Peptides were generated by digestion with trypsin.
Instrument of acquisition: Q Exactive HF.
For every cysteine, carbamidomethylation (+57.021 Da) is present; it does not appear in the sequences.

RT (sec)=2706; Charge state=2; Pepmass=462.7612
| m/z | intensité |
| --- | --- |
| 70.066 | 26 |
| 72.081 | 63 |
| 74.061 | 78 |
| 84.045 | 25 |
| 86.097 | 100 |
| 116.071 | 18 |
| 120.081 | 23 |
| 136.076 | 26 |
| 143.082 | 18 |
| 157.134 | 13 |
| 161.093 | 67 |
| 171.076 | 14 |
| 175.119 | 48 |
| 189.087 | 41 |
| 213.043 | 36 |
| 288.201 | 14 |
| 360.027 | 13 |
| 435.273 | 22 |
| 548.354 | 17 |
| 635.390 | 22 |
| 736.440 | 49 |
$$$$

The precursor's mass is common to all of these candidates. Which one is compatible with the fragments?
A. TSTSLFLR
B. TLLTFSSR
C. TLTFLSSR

Choice A, TSTSLFLR.

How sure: firm
Assignments: y1 (175.119), y2 (288.201), y3 (435.273), y4 (548.354), y5 (635.390), y6 (736.440), b2 (189.087), b2-H2O (171.076), a1 (74.061), a2 (161.093), immonium L/I (86.097), immonium F (120.081)